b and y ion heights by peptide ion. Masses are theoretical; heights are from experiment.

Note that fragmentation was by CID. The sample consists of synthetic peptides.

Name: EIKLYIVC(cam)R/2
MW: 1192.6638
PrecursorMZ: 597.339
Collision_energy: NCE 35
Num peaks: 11
335.15 12 y2
371.23 12 b3
434.22 31 y3
476.28 62 y7++
484.31 38 b4
532.82 56 y8++
547.30 38 y4
647.38 6 b5
710.37 100 y5
823.45 69 y6
951.54 12 y7

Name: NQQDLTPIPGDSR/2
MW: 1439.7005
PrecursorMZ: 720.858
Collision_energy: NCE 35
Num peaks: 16
243.11 2 b2
262.15 6 y2
371.17 2 b3
434.20 1 y4
486.19 4 b4
531.25 100 y5
599.28 12 b5
599.81 4 y11++
700.33 28 b6
741.39 64 y7
842.44 26 y8
910.46 46 b8
955.52 5 y9
1070.55 6 y10
1179.56 3 b11
1198.61 6 y11

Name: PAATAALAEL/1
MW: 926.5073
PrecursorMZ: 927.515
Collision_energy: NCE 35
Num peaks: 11
341.18 3 b4
412.22 4 b5
483.26 16 b6
516.30 1 y5
587.34 2 y6
596.34 34 b7
667.38 54 b8
688.39 3 y7
759.42 2 y8
796.42 100 b9
830.46 2 y9

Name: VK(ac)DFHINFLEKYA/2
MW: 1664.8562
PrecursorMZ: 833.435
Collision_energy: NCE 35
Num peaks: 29
253.12 3 y2
270.18 2 b2
381.21 9 y3
385.21 7 b3
448.73 1 b7++
510.26 6 y4
522.27 4 b8++
532.28 2 b4
578.81 2 b9++
623.34 5 y5
641.33 4 y10++
643.33 7 b10++
669.34 11 b5
698.85 7 y11++
707.38 13 b11++
770.41 5 y6
782.42 19 b6
783.90 8 y12++
788.91 100 b12++
884.45 11 y7
896.46 11 b7
997.54 8 y8
1043.53 21 b8
1134.59 10 y9
1156.61 42 b9
1281.66 8 y10
1285.66 77 b10
1396.69 12 y11
1413.75 10 b11

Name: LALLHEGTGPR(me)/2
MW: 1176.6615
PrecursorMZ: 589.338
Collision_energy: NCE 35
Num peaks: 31
185.13 7 b2
189.13 6 y1
251.14 6 y5++
274.68 2 b5++
286.19 6 y2
298.21 28 b3
315.66 2 y6++
339.20 1 b6++
343.21 11 y3
367.71 3 b7++
384.19 51 y7++
411.30 8 b4
418.24 5 b8++
440.74 28 y8++
444.26 8 y4
446.75 7 b9++
495.27 9 b10++
497.28 63 y9++
501.28 50 y5
532.80 36 y10++
548.36 34 b5
630.32 58 y6
677.40 24 b6
734.42 7 b7
767.38 100 y7
835.47 8 b8
880.46 19 y8
892.49 4 b9
989.54 4 b10
993.55 5 y9
1064.58 1 y10

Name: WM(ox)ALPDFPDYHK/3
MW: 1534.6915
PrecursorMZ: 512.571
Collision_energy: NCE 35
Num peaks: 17
330.16 29 y5++
334.12 6 b2
403.70 100 y6++
405.16 5 b3
447.24 4 y3
518.24 12 b4
562.26 7 y4
566.28 4 y9++
601.80 24 y10++
659.31 42 y5
675.31 14 y11++
695.30 5 b11++
730.32 39 b6
806.38 5 y6
877.39 8 b7
921.41 1 y7
1018.46 4 y8

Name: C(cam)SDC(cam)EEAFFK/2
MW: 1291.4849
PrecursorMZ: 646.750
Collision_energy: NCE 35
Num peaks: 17
248.07 12 b2
294.18 43 y2
363.10 18 b3
441.25 49 y3
465.70 4 y7++
512.29 47 y4
523.13 14 b4
566.73 3 y9++
641.33 19 y5
770.37 35 y6
781.21 12 b6
852.25 18 b7
930.40 46 y7
999.32 35 b8
1045.43 100 y8
1132.46 14 y9
1146.39 22 b9

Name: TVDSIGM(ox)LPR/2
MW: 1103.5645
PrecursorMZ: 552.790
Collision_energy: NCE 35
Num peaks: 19
175.12 2 y1
201.12 16 b2
272.17 20 y2
295.16 2 y5++
316.15 11 b3
351.70 2 y6++
385.26 14 y3
403.18 7 b4
452.73 16 y8++
502.27 7 y9++
516.27 21 b5
532.29 11 y4
573.29 3 b6
589.31 100 y5
702.40 16 y6
720.32 4 b7
789.43 16 y7
833.41 12 b8
904.46 71 y8

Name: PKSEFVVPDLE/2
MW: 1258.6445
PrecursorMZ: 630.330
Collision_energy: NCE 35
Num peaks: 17
226.15 1 b2
261.14 11 y2
376.17 1 y3
442.75 1 b8++
473.22 84 y4
500.26 8 b9++
556.80 22 b10++
572.29 37 y5
581.80 3 y10++
589.30 5 b5
671.36 2 y6
688.37 37 b6
787.43 100 b7
818.43 2 y7
884.49 2 b8
999.51 12 b9
1112.60 7 b10

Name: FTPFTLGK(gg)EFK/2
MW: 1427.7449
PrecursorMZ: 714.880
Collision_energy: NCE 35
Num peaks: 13
294.18 1 y2
346.18 1 b3
568.29 1 b9++
590.82 100 y9++
641.83 3 b10++
665.36 1 y4
722.38 5 y5
835.47 3 y6
936.51 5 y7
1006.54 1 b8
1135.58 1 b9
1180.64 6 y9
1282.65 1 b10